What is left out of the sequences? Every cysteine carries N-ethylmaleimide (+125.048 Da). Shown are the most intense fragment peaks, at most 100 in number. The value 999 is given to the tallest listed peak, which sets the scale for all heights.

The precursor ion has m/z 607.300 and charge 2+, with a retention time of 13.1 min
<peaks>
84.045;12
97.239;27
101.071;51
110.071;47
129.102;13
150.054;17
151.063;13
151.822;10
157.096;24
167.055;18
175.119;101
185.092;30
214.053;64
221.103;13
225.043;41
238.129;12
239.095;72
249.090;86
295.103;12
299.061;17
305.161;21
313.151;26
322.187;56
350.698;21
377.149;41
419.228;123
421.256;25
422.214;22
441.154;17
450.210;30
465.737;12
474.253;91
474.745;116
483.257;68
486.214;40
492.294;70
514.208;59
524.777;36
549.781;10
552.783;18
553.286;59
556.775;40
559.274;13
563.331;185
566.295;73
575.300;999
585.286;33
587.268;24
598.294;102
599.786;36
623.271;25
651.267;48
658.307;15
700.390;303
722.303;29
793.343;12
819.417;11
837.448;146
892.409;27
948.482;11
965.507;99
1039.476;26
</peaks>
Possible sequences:
#1 TM[Oxidation]QHHAAVFR | 0.99
Mods: oxidation on M2; Molecular formula: C52H80N18O14S; Monoisotopic mass: 1212.5822 Da; Share of listed intensity explained: 81%; Cleavages seen: 9 of 9; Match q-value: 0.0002; Source protein: Succinate dehydrogenase [ubiquinone] flavoprotein subunit, mitochondrial (SdhA, Q94523); Position in protein: 516-525; Protein's organism: Drosophila melanogaster; Neutral mass: 1212.585 Da
What each peak is: 575.300: parent-CH4SO^2 | 700.390: y6 | 563.331: y5 | 837.448: y7 | 419.228: y7^2 | 474.745: y8-NH3^2 | 598.294: parent-H2O^2 | 175.119: y1 | 965.507: y8 | 249.090: b2 | 492.294: y4 | 483.257: y8^2 | 514.208: b4 | 322.187: y2 | 101.071: imm Q | 651.267: b5 | 110.071: imm H | 377.149: b3 | 556.775: y9^2 | 486.214: a4 | 524.777: y9-CH4SO^2 | 450.210: b4-CH4SO | 185.092: b2-CH4SO | 722.303: b6 | 892.409: b8 | 313.151: b3-CH4SO | 1039.476: b9 | 623.271: a5 | 421.256: y3 | 587.268: b5-CH4SO | 305.161: y2-NH3 | 350.698: y6^2 | 658.307: b6-CH4SO | 793.343: b7 | 84.045: imm Q-NH3 | 948.482: y8-NH3

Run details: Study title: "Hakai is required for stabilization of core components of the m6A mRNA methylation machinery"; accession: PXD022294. The sample under study is from Drosophila melanogaster. Recorded for this sample: strain: S2R+; material: cells; silac mix: Hakai knockdown (heavy) vs lacZ control knockdown (light), forward. The protein sample was treated with trypsin for digestion. Peptides were fragmented with HCD and the spectra were recorded on Q Exactive Plus.